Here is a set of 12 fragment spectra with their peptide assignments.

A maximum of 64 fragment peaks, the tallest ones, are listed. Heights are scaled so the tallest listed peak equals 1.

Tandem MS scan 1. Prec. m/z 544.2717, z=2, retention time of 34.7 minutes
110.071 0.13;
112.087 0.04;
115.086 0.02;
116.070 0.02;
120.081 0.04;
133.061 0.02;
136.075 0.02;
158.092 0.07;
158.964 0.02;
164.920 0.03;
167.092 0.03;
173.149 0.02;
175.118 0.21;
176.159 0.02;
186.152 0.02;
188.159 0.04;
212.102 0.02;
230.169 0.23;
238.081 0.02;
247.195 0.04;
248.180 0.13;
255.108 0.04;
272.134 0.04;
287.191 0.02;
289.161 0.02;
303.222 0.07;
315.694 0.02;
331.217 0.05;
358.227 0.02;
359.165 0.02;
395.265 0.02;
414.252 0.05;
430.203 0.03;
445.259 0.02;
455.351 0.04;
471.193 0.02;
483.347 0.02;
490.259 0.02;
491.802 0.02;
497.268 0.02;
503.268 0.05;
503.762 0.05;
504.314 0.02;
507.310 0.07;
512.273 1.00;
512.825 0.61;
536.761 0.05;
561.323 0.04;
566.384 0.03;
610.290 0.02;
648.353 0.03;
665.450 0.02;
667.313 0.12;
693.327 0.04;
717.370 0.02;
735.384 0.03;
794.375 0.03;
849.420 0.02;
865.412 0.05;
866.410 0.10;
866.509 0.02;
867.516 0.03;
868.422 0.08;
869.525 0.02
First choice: (+229.16)-TM(+15.99)FSSNR (90%)
Assigned peaks: 175.12 y1; 289.16 y2; 610.29 y5; 331.22 b1; 158.09 y1-NH3; 272.13 y2-NH3; 359.17 y3-NH3; 693.33 y6-CH4SO; 414.25 b2-CH4SO; 561.32 b3-CH4SO; 648.35 b4-CH4SO; 735.38 b5-CH4SO; 303.22 a1; 512.27 precursor-CH4SO++; 112.09 imm(R-NH3); 120.08 imm(F); 230.17 whole tag

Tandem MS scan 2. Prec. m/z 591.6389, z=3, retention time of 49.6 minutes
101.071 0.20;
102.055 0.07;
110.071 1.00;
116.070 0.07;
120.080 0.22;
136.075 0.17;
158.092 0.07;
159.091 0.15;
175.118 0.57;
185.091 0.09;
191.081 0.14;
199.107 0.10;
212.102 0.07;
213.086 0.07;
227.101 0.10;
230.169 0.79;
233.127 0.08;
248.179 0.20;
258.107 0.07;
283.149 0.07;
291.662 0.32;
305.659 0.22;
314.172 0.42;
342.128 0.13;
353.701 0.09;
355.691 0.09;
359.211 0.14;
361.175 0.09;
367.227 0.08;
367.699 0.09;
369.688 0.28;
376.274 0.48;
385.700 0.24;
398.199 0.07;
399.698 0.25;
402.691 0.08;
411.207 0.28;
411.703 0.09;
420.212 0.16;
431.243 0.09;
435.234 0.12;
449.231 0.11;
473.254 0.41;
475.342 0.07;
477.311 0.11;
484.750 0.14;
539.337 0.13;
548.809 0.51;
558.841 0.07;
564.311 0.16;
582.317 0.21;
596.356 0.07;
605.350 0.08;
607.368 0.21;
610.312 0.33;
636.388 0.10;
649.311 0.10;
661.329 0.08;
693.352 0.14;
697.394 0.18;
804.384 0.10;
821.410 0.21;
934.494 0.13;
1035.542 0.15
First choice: (+229.16)-ENHQTIQEFLER (99%)
Assigned peaks: 175.12 y1; 564.31 y4; 693.35 y5; 821.41 y6; 411.21 y6++; 934.49 y7; 1035.54 y8; 359.21 b1; 473.25 b2; 610.31 b3; 305.66 b3++; 369.69 b4++; 420.21 b5++; 158.09 y1-NH3; 804.38 y6-NH3; 402.69 y6-NH3++; 361.18 b4-NH3++; 411.70 b5-NH3++; 582.32 a3; 258.11 int. QE; 101.07 imm(Q); 102.06 imm(E); 110.07 imm(H); 120.08 imm(F); 230.17 whole tag

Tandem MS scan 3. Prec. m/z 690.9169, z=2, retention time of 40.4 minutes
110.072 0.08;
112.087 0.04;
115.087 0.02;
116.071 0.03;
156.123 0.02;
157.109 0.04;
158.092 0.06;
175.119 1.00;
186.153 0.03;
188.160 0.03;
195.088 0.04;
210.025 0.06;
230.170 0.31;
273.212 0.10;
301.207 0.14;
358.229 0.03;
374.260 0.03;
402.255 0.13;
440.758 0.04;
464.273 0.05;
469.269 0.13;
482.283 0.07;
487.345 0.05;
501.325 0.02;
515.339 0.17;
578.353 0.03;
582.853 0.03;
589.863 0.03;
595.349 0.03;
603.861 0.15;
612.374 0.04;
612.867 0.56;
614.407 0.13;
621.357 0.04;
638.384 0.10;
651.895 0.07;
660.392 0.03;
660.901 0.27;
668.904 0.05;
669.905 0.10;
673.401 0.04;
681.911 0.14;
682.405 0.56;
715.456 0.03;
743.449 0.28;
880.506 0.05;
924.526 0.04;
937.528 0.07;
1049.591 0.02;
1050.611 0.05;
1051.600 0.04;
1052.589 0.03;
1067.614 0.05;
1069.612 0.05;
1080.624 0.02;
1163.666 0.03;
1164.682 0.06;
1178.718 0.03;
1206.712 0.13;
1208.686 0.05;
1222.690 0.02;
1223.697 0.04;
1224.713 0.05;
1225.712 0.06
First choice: (+229.16)-ATLVEHGIRR (99%)
From protein: Acetyl-CoA carboxylase 1 (Acaca, Q5SWU9)
Assigned peaks: 175.12 y1; 501.33 y4; 638.38 y5; 1080.62 y9; 301.21 b1; 402.26 b2; 515.34 b3; 614.41 b4; 743.45 b5; 880.51 b6; 440.76 b6++; 937.53 b7; 469.27 b7++; 1050.61 b8; 1206.71 b9; 603.86 b9++; 157.11 y1-H2O; 158.09 y1-NH3; 621.36 y5-NH3; 595.35 b9-NH3++; 273.21 a1; 374.26 a2; 487.35 a3; 715.46 a5; 1178.72 a9; 681.91 precursor-H2O++; 682.41 precursor-NH3++; 195.09 int. HG; 464.27 int. HGIR; 110.07 imm(H); 112.09 imm(R-NH3); 230.17 whole tag

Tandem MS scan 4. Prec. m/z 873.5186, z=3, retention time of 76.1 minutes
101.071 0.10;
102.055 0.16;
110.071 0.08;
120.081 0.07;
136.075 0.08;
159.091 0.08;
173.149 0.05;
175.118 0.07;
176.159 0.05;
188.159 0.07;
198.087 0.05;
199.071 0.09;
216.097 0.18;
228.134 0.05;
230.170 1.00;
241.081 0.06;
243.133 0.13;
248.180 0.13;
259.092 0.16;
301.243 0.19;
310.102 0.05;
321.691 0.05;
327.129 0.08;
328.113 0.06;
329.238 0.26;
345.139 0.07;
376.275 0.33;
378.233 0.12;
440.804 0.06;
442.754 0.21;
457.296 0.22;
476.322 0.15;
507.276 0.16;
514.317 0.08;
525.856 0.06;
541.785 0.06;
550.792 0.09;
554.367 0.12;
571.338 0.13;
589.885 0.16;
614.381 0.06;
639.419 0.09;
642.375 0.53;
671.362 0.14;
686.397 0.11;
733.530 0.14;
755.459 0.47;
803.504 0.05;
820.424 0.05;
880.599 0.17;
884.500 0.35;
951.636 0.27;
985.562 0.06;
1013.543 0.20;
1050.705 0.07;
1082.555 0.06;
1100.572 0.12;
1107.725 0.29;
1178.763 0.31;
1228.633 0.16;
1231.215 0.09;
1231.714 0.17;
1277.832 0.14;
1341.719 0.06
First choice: (+229.16)-VQGGALEESQLVAGVAFK(+229.16)K(+229.16) (99%)
From protein: T-complex protein 1 subunit eta (Cct7, P80313)
Assigned peaks: 376.28 y1; 733.53 y2; 880.60 y3; 440.80 y3++; 951.64 y4; 476.32 y4++; 1050.71 y5; 525.86 y5++; 1107.73 y6; 554.37 y6++; 1178.76 y7; 589.89 y7++; 1277.83 y8; 639.42 y8++; 803.50 y11++; 329.24 b1; 457.30 b2; 514.32 b3; 571.34 b4; 642.38 b5; 755.46 b6; 884.50 b7; 1013.54 b8; 1100.57 b9; 1228.63 b10; 1341.72 b11; 1082.56 b9-H2O; 301.24 a1; 614.38 a5; 198.09 int. SQ-H2O; 216.10 int. SQ; 228.13 int. VAG; 241.08 int. EE-H2O; 243.13 int. LE; 259.09 int. EE; 327.13 int. ESQ-H2O; 345.14 int. ESQ; 101.07 imm(Q); 102.06 imm(E); 120.08 imm(F); 230.17 whole tag

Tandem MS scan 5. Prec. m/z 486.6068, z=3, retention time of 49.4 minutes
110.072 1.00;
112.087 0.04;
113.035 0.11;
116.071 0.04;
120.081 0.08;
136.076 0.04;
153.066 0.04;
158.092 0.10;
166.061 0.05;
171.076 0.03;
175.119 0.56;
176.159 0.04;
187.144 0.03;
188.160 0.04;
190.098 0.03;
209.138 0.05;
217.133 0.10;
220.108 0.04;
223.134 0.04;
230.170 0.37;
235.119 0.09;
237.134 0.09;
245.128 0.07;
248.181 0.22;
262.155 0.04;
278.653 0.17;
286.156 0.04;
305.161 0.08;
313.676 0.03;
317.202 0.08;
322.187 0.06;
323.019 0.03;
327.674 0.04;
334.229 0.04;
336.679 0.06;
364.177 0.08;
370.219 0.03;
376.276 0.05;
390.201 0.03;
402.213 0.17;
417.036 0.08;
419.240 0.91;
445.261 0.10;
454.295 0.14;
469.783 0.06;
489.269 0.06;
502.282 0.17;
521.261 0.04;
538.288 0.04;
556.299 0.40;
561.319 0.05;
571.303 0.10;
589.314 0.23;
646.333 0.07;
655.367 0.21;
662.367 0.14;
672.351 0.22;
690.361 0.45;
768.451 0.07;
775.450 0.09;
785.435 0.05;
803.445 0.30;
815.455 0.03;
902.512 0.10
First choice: (+229.16)-SQGSTLVHPFR (99%)
From protein: Nucleolar protein 14 (Nop14, Q8R3N1)
Assigned peaks: 175.12 y1; 322.19 y2; 419.24 y3; 556.30 y4; 278.65 y4++; 655.37 y5; 768.45 y6; 571.30 y10++; 317.20 b1; 445.26 b2; 502.28 b3; 589.31 b4; 690.36 b5; 803.45 b6; 902.51 b7; 158.09 y1-NH3; 305.16 y2-NH3; 402.21 y3-NH3; 538.29 y4-H2O; 672.35 b5-H2O; 785.44 b6-H2O; 561.32 a4; 662.37 a5; 775.45 a6; 209.14 int. VH-CO; 217.13 int. PF-CO; 235.12 int. HP; 237.13 int. VH; 245.13 int. PF; 110.07 imm(H); 112.09 imm(R-NH3); 120.08 imm(F); 230.17 whole tag

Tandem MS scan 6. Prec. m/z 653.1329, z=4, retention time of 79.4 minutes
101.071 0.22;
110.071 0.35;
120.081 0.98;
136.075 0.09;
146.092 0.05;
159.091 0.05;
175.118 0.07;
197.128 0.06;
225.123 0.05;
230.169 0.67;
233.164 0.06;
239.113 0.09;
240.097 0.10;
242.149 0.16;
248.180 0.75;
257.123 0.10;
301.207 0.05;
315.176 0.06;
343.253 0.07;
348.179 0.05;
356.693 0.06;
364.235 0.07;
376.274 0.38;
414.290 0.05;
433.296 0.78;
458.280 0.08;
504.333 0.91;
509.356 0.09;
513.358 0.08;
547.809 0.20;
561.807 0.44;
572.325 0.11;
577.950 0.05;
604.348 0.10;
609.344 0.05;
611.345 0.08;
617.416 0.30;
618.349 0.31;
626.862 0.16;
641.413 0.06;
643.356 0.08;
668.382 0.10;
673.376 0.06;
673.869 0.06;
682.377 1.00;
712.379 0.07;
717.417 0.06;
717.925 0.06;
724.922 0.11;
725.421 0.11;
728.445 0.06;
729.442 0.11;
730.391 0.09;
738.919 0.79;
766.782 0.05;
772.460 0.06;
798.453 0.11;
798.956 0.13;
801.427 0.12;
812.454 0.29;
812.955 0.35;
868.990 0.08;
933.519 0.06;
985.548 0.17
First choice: (+229.16)-ALVQTQDHLQLFLQQLAGK(+229.16) (99%)
From protein: ER membrane protein complex subunit 1 (Emc1, Q8C7X2)
Assigned peaks: 376.27 y1; 433.30 y2; 504.33 y3; 617.42 y4; 301.21 b1; 414.29 b2; 513.36 b3; 641.41 b4; 985.55 b7; 561.81 b8++; 618.35 b9++; 682.38 b10++; 738.92 b11++; 812.45 b12++; 868.99 b13++; 728.45 y5-NH3; 609.34 b9-H2O++; 673.38 b10-H2O++; 673.87 b10-NH3++; 242.15 int. LQ; 257.12 int. QQ; 101.07 imm(Q); 110.07 imm(H); 120.08 imm(F); 230.17 whole tag; 812.96 b12++ isotope

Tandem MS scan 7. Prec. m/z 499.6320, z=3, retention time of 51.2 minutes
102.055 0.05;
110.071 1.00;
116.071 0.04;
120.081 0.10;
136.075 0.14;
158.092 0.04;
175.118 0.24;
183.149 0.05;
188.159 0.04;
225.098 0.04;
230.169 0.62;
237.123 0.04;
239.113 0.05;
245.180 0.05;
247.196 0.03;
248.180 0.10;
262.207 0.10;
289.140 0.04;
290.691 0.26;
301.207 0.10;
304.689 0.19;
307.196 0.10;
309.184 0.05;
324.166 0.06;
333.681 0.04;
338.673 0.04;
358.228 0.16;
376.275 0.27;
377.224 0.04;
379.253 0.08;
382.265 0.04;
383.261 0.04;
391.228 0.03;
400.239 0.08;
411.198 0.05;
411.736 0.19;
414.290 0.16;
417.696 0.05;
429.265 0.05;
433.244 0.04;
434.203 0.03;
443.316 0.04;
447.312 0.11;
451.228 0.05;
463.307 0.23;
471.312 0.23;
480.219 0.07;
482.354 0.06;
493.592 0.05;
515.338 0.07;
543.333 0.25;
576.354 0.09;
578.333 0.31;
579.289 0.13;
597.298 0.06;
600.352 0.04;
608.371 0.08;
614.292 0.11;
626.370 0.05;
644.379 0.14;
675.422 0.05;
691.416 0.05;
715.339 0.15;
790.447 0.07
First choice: (+229.16)-QIHVDVEAK(+229.16) (99%)
From protein: Utrophin (Utrn, E9Q6R7)
Assigned peaks: 376.28 y1; 447.31 y2; 576.35 y3; 675.42 y4; 790.45 y5; 358.23 b1; 471.31 b2; 608.37 b3; 304.69 b3++; 411.74 b5++; 443.32 a2; 451.23 int. HVDV; 102.06 imm(E); 110.07 imm(H); 230.17 whole tag

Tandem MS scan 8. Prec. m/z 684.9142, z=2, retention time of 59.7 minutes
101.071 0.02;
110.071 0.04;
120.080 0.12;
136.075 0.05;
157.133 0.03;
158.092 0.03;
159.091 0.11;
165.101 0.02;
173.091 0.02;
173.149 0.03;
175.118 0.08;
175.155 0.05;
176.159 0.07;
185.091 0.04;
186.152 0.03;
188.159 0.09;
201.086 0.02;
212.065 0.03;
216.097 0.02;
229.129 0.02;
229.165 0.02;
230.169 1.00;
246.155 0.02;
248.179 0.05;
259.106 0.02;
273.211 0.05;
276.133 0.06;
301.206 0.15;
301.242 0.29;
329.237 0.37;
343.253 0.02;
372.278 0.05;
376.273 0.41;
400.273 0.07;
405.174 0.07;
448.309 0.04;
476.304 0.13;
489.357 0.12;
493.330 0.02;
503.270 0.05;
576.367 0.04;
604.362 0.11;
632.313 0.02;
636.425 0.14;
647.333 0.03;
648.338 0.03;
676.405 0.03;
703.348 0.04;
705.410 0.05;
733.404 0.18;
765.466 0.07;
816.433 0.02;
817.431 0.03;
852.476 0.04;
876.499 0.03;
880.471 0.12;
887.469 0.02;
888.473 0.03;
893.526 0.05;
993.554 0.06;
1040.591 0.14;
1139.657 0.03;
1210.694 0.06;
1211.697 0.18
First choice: (+229.16)-VFQEFIK(+229.16) (99%)
From protein: Annexin A6 (Anxa6, P14824)
Assigned peaks: 376.27 y1; 489.36 y2; 636.43 y3; 765.47 y4; 893.53 y5; 1040.59 y6; 329.24 b1; 476.30 b2; 604.36 b3; 733.40 b4; 880.47 b5; 993.55 b6; 876.50 y5-NH3; 301.24 a1; 448.31 a2; 576.37 a3; 705.41 a4; 852.48 a5; 676.41 precursor-NH3++; 276.13 int. FQ; 405.17 int. FQE; 101.07 imm(Q); 120.08 imm(F); 230.17 whole tag

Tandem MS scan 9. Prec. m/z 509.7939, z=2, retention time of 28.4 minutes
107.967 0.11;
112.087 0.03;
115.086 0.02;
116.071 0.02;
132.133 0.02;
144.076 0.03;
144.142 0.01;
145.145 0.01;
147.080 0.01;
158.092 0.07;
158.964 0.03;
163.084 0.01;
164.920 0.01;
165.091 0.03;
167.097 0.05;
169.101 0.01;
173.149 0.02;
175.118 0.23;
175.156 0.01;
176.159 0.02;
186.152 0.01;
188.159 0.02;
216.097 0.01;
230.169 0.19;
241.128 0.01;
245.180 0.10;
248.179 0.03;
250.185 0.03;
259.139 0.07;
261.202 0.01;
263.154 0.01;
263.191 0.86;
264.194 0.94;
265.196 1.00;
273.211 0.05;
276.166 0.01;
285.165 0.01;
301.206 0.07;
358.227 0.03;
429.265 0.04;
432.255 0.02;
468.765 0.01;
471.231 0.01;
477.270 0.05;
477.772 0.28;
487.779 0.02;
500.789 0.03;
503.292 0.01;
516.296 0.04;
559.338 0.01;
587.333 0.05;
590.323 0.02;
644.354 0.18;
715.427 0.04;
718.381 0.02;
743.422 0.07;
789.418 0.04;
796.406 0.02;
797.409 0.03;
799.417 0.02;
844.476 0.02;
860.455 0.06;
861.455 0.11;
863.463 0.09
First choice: (+229.16)-AQSAGVTR (99%)
From protein: Calpastatin (Cast, P51125)
Assigned peaks: 175.12 y1; 276.17 y2; 432.26 y4; 503.29 y5; 590.32 y6; 718.38 y7; 301.21 b1; 429.27 b2; 516.30 b3; 587.33 b4; 644.35 b5; 743.42 b6; 844.48 b7; 158.09 y1-NH3; 259.14 y2-NH3; 273.21 a1; 559.34 a4; 715.43 a6; 500.79 precursor-H2O++; 112.09 imm(R-NH3); 230.17 whole tag

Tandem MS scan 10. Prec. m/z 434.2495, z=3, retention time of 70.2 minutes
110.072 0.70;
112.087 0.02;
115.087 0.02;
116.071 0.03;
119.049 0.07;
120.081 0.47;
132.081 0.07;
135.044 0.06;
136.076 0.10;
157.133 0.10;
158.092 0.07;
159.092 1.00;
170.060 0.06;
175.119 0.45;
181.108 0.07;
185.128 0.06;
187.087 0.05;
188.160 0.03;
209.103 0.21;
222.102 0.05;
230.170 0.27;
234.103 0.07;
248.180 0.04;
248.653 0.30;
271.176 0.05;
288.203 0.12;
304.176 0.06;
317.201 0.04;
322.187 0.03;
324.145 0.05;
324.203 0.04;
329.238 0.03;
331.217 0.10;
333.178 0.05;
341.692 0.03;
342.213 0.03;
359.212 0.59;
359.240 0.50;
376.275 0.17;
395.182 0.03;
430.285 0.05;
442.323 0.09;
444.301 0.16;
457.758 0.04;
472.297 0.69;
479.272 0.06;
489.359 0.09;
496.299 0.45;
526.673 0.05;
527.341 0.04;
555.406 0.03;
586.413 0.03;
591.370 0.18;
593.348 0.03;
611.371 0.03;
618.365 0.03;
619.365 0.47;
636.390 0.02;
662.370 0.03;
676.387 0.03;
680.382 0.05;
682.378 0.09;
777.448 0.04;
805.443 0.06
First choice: (+229.16)-ELFWHALR (99%)
From protein: Deubiquitinating protein VCPIP1 (Vcpip1, Q8CDG3)
Assigned peaks: 175.12 y1; 288.20 y2; 359.24 y3; 496.30 y4; 248.65 y4++; 682.38 y5; 341.69 y5++; 359.21 b1; 472.30 b2; 619.37 b3; 805.44 b4; 158.09 y1-NH3; 271.18 y2-NH3; 342.21 y3-NH3; 479.27 y4-NH3; 333.18 y5-NH3++; 331.22 a1; 444.30 a2; 591.37 a3; 777.45 a4; 157.13 int. AL-CO; 181.11 int. HA-CO; 185.13 int. AL; 209.10 int. HA; 322.19 int. HAL; 324.15 int. WH; 395.18 int. WHA; 110.07 imm(H); 112.09 imm(R-NH3); 120.08 imm(F); 159.09 imm(W); 230.17 whole tag

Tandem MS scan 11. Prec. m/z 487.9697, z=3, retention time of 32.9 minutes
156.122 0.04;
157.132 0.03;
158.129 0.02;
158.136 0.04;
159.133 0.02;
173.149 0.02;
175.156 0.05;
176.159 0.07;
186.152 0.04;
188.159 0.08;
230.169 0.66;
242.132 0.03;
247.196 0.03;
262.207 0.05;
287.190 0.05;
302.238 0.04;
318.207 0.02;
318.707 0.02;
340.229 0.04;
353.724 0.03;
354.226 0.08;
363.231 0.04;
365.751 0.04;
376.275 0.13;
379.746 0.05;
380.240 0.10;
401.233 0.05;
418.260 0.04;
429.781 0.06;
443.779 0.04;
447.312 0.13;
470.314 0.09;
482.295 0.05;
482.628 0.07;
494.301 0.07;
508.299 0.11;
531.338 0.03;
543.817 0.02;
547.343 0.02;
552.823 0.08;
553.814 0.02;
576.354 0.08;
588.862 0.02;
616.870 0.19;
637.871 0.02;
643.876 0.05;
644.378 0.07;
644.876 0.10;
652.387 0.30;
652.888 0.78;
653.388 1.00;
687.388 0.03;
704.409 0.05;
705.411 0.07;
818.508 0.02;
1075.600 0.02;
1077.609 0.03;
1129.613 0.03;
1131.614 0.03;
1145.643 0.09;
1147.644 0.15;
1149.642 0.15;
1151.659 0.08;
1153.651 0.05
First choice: (+229.16)-GNK(+229.16)QEAK(+229.16) (90%)
From protein: Glutaredoxin-3 (Glrx3, Q9CQM9)
Assigned peaks: 376.28 y1; 447.31 y2; 576.35 y3; 704.41 y4; 531.34 y5++; 287.19 b1; 401.23 b2; 379.75 b3++; 443.78 b4++; 508.30 b5++; 543.82 b6++; 687.39 y4-NH3; 482.30 precursor-NH3+++; 230.17 whole tag; 482.63 precursor-NH3+++ isotope

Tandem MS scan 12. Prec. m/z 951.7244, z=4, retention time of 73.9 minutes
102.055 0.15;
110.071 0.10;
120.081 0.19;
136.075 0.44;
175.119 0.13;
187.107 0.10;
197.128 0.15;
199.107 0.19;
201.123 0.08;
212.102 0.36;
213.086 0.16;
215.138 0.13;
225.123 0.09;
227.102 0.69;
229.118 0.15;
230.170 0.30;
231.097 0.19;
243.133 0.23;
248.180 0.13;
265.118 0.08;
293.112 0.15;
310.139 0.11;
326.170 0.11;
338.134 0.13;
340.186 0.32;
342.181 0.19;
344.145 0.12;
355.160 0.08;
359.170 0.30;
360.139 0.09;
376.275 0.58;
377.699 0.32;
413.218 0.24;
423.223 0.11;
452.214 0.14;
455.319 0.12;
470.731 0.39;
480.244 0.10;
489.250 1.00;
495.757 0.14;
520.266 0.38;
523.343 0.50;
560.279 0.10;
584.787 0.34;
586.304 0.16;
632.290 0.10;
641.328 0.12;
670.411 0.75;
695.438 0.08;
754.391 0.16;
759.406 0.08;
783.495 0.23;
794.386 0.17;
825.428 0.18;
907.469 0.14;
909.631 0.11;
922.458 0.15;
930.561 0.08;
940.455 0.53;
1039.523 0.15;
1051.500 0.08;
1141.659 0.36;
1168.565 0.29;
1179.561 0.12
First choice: (+229.16)-GSDPPAADVEIEYVTEEPEIYEPNFIFFK(+229.16) (90%)
From protein: Splicing factor 3B subunit 2 (Sf3b2, Q3UJB0)
Assigned peaks: 376.28 y1; 523.34 y2; 670.41 y3; 783.50 y4; 930.56 y5; 1141.66 y7; 489.25 b3; 586.30 b4; 754.39 b6; 825.43 b7; 940.46 b8; 1039.52 b9; 1168.57 b10; 199.11 int. EP-CO; 201.12 int. VT; 212.10 int. PN; 213.09 int. DP; 215.14 int. EI-CO; 225.12 int. EI-H2O; 227.10 int. EP; 229.12 int. VE; 231.10 int. TE; 243.13 int. EI; 265.12 int. EY-CO; 293.11 int. EY; 310.14 int. DPP; 340.19 int. PEI; 344.15 int. DVE; 355.16 int. PAAD; 359.17 int. PNF; 360.14 int. TEE; 452.21 int. PPAAD; 632.29 int. PEIYE; 102.06 imm(E); 120.08 imm(F); 136.08 imm(Y); 230.17 whole tag

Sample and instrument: Species of origin: Mus musculus. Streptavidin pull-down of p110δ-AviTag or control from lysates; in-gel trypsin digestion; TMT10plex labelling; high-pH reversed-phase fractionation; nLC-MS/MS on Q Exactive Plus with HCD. Sample details: material: CD4+ T cell blasts; extract: streptavidin affinity purification; mixed: p110δ-AviTag vs control pull-down, unstimulated vs TCR-stimulated. The protein sample was treated with trypsin for digestion. Mass spectrometer: Q Exactive Plus. Fragmentation method: HCD.